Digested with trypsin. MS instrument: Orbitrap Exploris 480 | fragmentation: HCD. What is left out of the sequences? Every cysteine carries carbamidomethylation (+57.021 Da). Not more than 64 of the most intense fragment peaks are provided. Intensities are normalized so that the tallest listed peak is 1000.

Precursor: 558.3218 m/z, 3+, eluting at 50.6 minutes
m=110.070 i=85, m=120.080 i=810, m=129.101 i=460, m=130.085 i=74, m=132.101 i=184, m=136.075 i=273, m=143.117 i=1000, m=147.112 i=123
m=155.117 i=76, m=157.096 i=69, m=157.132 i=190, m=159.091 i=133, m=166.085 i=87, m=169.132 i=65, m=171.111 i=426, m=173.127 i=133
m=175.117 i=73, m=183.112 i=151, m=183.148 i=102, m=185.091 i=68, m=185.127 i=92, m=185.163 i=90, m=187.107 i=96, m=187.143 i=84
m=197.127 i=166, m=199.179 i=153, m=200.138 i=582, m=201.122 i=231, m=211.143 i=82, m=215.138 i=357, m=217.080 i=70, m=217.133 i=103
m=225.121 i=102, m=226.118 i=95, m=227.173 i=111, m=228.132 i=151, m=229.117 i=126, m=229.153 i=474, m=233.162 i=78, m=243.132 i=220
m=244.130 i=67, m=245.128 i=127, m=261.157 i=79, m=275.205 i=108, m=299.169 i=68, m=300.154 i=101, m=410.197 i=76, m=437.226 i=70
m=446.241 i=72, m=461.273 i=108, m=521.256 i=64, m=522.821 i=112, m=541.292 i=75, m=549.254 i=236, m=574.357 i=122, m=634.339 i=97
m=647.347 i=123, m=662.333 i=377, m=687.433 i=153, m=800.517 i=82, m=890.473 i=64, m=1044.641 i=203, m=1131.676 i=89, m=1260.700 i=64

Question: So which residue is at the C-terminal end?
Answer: K (lysine).

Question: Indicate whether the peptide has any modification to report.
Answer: No modifications to list.

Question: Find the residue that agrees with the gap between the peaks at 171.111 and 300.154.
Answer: The spacing of 129.043 matches glutamate (E), whose residue mass is 129.043.

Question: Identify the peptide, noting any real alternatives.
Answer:
1. AVELESPFILLADKK | 99%

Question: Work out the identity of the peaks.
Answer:
m/z 147.11: y1
m/z 275.21: y2
m/z 461.27: y4
m/z 574.36: y5
m/z 687.43: y6
m/z 800.52: y7
m/z 1044.64: y9
m/z 522.82: y9 2+
m/z 1131.68: y10
m/z 1260.70: y11
m/z 171.11: b2
m/z 300.15: b3
m/z 129.10: y1-H2O
m/z 130.09: y1-NH3
m/z 187.11: y3-NH3 2+
m/z 143.12: a2
m/z 120.08: imm(F)

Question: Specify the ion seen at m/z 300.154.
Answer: m/z 300.154: b3, the first 3 residues (AVE), charge 1+.

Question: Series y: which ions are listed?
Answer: y1, y2, y4, y5, y6, y7, y9, y10 and y11.